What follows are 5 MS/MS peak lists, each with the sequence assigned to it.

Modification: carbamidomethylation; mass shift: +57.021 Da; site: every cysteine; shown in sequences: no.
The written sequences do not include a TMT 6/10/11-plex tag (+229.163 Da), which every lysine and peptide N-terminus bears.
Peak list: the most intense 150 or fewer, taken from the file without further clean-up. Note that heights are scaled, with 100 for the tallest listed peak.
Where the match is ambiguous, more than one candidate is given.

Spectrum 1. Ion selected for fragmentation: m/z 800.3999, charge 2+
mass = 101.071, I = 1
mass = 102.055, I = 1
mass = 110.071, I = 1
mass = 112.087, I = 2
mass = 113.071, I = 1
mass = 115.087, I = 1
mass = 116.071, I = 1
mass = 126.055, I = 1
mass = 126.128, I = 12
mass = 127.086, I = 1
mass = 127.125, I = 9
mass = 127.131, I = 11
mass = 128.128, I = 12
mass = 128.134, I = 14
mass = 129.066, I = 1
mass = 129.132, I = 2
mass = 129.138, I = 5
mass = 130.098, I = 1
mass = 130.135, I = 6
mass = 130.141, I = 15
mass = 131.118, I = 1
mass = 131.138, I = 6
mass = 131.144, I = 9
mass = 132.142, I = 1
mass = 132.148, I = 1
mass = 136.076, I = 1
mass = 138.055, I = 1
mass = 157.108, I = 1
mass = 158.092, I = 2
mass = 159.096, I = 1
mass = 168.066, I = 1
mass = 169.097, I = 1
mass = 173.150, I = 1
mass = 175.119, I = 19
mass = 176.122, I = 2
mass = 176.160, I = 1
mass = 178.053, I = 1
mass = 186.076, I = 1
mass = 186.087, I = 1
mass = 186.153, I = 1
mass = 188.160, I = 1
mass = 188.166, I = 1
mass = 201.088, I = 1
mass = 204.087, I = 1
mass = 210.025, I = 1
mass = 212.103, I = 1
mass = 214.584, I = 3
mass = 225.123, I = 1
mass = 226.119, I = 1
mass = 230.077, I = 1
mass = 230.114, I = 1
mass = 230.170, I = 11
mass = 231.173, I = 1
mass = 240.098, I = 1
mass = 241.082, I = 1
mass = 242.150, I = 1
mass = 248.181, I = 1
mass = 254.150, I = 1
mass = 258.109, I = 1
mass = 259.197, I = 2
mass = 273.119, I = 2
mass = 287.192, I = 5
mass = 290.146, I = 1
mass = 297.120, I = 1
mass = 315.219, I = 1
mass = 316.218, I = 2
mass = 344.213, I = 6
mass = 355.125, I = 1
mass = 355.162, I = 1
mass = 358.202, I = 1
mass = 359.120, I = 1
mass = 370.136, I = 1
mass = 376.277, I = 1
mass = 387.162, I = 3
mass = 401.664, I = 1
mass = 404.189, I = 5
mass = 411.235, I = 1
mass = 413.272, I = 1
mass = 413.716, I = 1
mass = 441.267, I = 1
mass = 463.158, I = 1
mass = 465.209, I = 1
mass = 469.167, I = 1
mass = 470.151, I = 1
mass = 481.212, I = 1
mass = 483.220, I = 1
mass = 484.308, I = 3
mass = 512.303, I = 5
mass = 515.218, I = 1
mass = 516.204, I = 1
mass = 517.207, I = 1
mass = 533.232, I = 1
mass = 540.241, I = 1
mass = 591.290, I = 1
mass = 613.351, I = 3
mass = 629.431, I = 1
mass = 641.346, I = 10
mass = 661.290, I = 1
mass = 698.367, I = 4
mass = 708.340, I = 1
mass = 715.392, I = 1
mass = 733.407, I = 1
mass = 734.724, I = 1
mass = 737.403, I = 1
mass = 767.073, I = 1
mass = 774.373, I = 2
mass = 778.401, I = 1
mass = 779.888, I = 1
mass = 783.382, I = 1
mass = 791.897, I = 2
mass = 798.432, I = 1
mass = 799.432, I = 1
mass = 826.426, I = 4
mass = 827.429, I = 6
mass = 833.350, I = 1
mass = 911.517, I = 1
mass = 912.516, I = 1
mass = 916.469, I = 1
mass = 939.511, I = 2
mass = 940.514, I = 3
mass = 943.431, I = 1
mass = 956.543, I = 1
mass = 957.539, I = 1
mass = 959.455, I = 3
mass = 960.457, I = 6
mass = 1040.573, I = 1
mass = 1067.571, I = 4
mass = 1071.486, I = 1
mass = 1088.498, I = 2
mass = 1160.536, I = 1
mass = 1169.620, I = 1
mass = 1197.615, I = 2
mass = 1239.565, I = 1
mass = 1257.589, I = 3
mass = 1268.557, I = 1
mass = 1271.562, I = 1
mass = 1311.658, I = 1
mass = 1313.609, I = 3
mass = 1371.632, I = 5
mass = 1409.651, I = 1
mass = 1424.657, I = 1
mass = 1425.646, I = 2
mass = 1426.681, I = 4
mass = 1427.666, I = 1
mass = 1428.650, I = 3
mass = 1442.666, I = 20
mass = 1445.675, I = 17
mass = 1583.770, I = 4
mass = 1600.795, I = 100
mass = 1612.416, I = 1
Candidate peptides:
1. GGPAEGQLQENDR: 99%
Peak identities:
101.071: immonium Q
102.055: immonium E
112.087: immonium R-NH3
126.128: reporter
127.125: reporter
127.131: reporter
128.128: reporter
128.134: reporter
129.132: reporter
129.138: reporter
130.135: reporter
130.141: reporter
131.138: reporter
131.144: reporter
132.142: reporter isotope
132.148: reporter isotope
157.108: y1-H2O
158.092: y1-NH3
159.096: y1-NH3 isotope
175.119: y1
176.122: y1 isotope
226.119: int(GPA)
230.170: intact tag
231.173: intact tag isotope
240.098: int(AEG-H2O)
258.109: int(AEG)
259.197: a1
273.119: y2-NH3
287.192: b1
290.146: y2
316.218: a2
344.213: b2
355.162: int(GPAE)
359.120: int(END)
387.162: y3-NH3
404.189: y3
413.272: a3
441.267: b3
483.220: int(PAEGQ)
484.308: a4
512.303: b4
515.218: y4-H2O
516.204: y4-NH3
533.232: y4
613.351: a5
641.346: b5
661.290: y5
698.367: b6
774.373: y6
798.432: a7
826.426: b7
911.517: a8
939.511: b8
959.455: y8
1067.571: b9
1088.498: y9
1239.565: y11-NH3
1313.609: y12

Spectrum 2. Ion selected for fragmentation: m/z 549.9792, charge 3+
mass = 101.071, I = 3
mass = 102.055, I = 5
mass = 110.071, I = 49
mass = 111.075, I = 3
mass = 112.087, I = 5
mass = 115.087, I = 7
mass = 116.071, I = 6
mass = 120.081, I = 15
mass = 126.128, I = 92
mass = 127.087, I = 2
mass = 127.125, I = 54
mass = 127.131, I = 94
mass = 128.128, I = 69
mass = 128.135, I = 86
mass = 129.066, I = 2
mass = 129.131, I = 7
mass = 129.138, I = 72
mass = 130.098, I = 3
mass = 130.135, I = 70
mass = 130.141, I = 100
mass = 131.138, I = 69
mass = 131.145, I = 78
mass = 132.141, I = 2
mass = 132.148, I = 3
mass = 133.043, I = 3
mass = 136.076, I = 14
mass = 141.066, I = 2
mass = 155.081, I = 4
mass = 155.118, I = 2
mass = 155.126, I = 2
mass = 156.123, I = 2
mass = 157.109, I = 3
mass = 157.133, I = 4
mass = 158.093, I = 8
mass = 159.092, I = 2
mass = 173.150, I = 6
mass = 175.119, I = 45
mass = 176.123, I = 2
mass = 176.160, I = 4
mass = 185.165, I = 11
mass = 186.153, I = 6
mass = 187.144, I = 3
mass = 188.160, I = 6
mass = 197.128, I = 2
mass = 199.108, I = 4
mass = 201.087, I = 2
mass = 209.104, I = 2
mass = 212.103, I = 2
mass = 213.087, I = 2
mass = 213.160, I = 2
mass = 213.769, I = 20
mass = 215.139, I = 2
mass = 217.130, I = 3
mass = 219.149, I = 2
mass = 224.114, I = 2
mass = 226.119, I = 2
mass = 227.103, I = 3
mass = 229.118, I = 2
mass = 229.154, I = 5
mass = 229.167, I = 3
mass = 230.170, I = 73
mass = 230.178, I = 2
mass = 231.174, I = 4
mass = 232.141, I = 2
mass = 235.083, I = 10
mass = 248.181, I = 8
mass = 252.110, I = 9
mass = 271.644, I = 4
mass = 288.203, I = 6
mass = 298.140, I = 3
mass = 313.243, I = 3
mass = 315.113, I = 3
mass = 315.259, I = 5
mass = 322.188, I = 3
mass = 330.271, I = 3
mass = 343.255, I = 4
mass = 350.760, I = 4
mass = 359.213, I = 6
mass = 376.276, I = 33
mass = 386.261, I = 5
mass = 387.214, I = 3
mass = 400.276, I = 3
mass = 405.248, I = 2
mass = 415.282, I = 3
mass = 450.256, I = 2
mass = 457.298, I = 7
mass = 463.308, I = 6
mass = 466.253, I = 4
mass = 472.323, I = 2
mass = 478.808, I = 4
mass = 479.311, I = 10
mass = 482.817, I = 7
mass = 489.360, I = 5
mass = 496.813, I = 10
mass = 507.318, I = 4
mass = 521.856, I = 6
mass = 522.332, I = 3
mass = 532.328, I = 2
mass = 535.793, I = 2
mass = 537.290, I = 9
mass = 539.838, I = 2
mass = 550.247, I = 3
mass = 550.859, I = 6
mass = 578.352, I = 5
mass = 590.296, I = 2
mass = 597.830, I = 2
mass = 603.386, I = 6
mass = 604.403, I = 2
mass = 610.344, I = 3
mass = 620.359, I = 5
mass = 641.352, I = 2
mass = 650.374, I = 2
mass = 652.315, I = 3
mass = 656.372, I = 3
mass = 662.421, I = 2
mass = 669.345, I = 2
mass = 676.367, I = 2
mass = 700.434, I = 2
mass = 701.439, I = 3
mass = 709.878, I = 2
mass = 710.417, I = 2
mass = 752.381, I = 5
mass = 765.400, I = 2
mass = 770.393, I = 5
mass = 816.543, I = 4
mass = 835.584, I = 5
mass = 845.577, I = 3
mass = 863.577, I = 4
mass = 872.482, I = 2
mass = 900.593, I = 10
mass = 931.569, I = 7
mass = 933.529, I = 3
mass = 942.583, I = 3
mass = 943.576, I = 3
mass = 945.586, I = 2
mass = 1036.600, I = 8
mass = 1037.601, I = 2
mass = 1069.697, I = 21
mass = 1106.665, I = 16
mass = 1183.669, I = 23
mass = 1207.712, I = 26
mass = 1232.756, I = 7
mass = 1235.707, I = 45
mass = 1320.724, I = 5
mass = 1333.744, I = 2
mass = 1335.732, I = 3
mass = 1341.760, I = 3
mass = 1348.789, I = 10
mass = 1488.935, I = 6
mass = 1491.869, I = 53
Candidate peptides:
1. VQYVVDHAMK: 90%
Peak identities:
101.071: immonium Q
110.071: immonium H
111.075: immonium H isotope
126.128: reporter
127.125: reporter
127.131: reporter
128.128: reporter
128.135: reporter
129.131: reporter
129.138: reporter
130.135: reporter
130.141: reporter
131.138: reporter
131.145: reporter
132.141: reporter isotope
132.148: reporter isotope
136.076: immonium Y
230.170: intact tag
231.174: intact tag isotope
376.276: y1
457.298: b2
507.318: y2
535.793: b7++
578.352: y3
620.359: b3
933.529: b6

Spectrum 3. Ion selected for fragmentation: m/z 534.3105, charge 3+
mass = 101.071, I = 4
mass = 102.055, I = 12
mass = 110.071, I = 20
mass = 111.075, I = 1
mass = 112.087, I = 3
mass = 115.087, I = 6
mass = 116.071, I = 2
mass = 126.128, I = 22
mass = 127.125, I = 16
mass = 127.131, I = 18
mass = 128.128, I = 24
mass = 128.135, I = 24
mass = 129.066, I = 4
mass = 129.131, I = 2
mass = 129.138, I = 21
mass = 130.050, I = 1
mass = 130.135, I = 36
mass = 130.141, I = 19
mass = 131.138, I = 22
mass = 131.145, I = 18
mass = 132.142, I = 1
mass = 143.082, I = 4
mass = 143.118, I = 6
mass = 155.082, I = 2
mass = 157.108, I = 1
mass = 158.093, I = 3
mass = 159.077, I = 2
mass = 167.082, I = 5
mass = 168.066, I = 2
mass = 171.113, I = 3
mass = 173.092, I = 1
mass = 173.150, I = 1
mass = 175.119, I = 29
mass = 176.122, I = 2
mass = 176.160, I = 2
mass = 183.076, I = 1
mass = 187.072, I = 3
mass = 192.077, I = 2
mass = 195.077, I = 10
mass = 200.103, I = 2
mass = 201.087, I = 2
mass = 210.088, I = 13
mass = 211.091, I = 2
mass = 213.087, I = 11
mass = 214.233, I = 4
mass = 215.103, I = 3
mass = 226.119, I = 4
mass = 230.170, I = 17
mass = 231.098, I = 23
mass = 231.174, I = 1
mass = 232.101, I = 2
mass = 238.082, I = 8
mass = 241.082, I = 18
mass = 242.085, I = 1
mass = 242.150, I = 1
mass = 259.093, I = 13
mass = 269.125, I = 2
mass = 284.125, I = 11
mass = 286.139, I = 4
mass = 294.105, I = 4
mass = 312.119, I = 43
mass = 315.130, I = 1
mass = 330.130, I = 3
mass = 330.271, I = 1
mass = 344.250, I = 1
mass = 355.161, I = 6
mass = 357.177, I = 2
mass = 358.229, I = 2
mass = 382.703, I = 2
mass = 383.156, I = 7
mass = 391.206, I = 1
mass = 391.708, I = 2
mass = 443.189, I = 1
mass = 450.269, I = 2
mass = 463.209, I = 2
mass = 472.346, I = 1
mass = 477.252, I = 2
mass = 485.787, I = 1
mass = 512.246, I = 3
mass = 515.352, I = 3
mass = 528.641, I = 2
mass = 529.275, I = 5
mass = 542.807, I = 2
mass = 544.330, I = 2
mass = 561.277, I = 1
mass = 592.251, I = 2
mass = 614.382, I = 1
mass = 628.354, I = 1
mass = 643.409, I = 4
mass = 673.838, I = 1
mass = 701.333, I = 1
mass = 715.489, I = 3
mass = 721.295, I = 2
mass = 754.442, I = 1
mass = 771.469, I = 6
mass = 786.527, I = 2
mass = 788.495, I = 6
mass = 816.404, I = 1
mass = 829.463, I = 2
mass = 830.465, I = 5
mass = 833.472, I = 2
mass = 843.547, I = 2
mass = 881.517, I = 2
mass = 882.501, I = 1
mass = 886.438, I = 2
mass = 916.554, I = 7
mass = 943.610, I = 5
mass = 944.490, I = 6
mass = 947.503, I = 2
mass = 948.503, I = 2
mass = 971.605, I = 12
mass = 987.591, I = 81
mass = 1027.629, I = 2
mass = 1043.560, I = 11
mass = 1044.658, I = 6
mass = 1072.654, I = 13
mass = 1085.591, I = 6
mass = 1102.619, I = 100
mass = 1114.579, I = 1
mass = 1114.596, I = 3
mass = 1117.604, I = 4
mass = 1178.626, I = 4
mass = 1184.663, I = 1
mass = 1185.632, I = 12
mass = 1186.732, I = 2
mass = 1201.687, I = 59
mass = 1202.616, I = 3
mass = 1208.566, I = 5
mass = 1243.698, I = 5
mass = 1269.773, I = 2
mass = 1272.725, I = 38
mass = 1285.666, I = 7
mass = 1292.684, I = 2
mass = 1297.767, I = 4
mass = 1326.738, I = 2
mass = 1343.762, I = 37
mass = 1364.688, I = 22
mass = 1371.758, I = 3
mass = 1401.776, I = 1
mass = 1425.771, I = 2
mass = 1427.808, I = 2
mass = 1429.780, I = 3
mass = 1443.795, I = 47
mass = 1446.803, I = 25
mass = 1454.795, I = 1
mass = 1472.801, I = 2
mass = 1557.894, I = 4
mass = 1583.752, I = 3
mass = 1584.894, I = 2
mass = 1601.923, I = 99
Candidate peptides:
1. QKAGQTPQER: 90%
Peak identities:
101.071: immonium Q
102.055: immonium E
112.087: immonium R-NH3
126.128: reporter
127.125: reporter
127.131: reporter
128.128: reporter
128.135: reporter
129.131: reporter
129.138: reporter
130.135: reporter
130.141: reporter
131.138: reporter
131.145: reporter
132.142: reporter isotope
157.108: y1-H2O
158.093: y1-NH3
175.119: y1
176.122: y1 isotope
230.170: intact tag
231.174: intact tag isotope
358.229: b1
512.246: y4-NH3
528.641: precursor-NH3+++
529.275: y4
715.489: b2
786.527: b3
843.547: b4
886.438: y8
943.610: a5
971.605: b5
1044.658: a6
1072.654: b6
1243.698: y9
1269.773: a8
1297.767: b8

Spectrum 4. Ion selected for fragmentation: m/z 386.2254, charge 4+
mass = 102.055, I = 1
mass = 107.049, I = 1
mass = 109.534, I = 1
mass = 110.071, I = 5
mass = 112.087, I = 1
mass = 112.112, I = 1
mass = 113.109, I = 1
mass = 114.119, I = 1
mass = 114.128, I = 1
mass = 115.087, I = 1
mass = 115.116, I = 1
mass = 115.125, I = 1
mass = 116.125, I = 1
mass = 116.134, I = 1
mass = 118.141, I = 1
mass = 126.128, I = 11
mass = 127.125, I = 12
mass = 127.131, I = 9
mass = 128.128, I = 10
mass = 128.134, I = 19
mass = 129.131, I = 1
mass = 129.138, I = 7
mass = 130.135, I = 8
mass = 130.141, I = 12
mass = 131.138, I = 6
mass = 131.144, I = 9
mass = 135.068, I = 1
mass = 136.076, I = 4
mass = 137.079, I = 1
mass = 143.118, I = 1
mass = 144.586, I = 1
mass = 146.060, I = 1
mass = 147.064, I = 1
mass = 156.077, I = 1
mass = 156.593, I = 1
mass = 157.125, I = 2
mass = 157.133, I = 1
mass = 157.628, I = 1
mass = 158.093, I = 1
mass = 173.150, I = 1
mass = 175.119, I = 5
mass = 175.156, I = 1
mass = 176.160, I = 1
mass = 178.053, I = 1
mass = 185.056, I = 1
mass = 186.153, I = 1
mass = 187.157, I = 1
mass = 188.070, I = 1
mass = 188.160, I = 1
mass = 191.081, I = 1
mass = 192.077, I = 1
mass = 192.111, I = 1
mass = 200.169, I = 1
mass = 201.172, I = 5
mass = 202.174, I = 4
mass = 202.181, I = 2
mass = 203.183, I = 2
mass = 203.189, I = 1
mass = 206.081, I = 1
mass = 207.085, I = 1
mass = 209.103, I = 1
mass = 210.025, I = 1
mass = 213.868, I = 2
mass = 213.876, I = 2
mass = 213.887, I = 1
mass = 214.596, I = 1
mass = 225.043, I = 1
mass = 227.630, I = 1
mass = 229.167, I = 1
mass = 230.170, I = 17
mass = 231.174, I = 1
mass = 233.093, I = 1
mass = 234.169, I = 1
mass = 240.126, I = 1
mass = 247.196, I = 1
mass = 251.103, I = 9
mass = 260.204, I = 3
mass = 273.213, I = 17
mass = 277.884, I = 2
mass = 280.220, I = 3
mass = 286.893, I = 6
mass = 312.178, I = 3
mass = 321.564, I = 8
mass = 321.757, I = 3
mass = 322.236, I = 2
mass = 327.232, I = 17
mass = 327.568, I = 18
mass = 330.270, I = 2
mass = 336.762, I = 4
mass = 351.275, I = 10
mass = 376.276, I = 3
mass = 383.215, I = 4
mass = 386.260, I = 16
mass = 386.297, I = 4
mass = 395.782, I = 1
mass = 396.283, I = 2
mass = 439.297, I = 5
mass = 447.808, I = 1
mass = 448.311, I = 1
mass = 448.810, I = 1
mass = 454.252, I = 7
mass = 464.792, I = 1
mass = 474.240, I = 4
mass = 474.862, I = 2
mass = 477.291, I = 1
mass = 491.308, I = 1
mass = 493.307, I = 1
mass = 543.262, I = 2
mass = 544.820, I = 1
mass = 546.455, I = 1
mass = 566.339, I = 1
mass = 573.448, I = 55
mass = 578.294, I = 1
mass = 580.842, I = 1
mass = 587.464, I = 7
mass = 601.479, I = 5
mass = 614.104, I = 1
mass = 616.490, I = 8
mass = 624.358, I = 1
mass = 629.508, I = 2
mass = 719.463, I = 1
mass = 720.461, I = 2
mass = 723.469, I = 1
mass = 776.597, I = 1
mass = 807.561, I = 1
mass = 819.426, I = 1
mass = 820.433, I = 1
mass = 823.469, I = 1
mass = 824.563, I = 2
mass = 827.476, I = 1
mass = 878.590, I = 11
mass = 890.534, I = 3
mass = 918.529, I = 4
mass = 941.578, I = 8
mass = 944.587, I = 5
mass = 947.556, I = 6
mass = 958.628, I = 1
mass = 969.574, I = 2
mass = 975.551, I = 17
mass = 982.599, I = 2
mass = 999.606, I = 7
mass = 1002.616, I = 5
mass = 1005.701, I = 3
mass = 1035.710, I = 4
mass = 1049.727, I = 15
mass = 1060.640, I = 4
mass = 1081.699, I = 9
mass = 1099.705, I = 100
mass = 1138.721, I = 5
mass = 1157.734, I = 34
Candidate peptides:
1. EDSKGLAAHR: 90%
Peak identities:
102.055: immonium E
110.071: immonium H
112.087: immonium R-NH3
126.128: reporter
127.125: reporter
127.131: reporter
128.128: reporter
128.134: reporter
129.131: reporter
129.138: reporter
130.135: reporter
130.141: reporter
131.138: reporter
131.144: reporter
156.593: y2++
158.093: y1-NH3
175.119: y1
192.111: y3++
227.630: y4++
230.170: intact tag
231.174: intact tag isotope
312.178: y2
383.215: y3
454.252: y4
474.240: b2
491.308: y7++
543.262: b3-H2O
544.820: b6++
624.358: y6
890.534: a4
918.529: b4
947.556: a5
975.551: b5

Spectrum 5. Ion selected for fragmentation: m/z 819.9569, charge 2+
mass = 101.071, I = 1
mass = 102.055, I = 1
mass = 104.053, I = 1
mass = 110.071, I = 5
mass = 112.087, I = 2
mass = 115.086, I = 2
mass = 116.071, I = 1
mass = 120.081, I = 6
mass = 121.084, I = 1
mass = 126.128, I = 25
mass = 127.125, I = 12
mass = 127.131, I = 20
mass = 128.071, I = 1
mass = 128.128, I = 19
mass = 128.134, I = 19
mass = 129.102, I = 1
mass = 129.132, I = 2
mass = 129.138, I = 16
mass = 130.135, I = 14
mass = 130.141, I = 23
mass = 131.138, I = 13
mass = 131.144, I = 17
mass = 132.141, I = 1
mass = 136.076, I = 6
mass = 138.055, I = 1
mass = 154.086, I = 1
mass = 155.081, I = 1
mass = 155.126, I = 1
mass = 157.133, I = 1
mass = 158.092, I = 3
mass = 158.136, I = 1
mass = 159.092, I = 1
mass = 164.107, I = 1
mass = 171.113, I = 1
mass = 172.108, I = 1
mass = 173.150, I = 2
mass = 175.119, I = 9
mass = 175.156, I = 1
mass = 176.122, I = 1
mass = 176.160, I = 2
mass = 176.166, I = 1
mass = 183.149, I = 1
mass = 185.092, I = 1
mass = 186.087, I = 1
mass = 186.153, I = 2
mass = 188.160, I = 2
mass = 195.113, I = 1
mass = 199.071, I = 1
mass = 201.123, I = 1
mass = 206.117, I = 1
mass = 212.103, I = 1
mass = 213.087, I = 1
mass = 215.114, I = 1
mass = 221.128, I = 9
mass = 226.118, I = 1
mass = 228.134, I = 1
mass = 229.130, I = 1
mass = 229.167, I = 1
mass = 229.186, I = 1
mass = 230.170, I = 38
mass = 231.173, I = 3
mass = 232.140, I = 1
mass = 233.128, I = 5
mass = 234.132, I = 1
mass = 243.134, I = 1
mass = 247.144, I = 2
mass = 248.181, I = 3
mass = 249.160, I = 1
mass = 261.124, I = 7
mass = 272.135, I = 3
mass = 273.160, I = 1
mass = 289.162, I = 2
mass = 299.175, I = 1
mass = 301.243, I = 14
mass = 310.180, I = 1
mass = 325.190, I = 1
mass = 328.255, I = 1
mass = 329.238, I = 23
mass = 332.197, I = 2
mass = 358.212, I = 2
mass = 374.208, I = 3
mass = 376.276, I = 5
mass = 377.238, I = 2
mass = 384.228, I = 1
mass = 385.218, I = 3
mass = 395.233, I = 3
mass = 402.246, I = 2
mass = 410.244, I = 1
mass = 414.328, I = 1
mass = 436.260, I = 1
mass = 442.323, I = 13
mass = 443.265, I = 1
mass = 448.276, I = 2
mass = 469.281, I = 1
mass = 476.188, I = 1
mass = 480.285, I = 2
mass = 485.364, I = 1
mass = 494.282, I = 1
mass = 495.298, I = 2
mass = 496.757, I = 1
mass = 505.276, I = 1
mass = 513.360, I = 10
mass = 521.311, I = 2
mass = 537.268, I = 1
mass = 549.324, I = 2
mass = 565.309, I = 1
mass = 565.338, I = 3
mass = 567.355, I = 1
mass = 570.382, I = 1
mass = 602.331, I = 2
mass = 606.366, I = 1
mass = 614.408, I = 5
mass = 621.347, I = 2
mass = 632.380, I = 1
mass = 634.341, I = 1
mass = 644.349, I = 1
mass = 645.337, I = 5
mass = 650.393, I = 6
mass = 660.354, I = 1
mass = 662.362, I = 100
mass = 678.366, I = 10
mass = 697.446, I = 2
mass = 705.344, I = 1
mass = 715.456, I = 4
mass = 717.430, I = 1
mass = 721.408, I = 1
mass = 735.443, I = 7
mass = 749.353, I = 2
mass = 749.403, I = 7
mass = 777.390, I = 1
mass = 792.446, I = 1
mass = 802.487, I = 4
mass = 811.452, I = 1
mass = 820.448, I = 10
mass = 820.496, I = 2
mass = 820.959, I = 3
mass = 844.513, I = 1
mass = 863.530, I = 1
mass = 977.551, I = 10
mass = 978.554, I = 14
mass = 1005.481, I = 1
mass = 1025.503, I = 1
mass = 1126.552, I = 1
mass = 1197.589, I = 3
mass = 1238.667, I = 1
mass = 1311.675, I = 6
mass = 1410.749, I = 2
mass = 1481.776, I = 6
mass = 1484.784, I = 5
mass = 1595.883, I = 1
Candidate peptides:
1. VLATTFDPYLGGR: 99%
Peak identities:
112.087: immonium R-NH3
120.081: immonium F
121.084: immonium F isotope
126.128: reporter
127.125: reporter
127.131: reporter
128.128: reporter
128.134: reporter
129.132: reporter
129.138: reporter
130.135: reporter
130.141: reporter
131.138: reporter
131.144: reporter
132.141: reporter isotope
136.076: immonium Y
158.092: y1-NH3
171.113: int(LG)
175.119: y1
176.122: y1 isotope
185.092: int(DP-CO)
213.087: int(DP)
215.114: y2-NH3
228.134: int(LGG)
230.170: intact tag
231.173: intact tag isotope
232.140: y2
233.128: int(PY-CO)
234.132: int(PY-CO) isotope
261.124: int(PY)
272.135: y3-NH3
289.162: y3
301.243: a1
329.238: b1
374.208: int(PYL)
385.218: y4-NH3
402.246: y4
414.328: a2
442.323: b2
485.364: a3
513.360: b3
565.309: y5
614.408: b4
645.337: y6-NH3
662.362: y6
697.446: b5-H2O
715.456: b5
777.390: y7
844.513: b6-H2O
977.551: b7
1025.503: y9
1126.552: y10
1197.589: y11

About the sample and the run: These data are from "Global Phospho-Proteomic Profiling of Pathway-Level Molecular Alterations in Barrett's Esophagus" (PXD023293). The sample under study is from Homo sapiens. The peptides result from digestion with trypsin. The spectra were recorded on Q Exactive HF-X. Where isotope peaks gave a fragment's charge, it was converted to its singly charged m/z.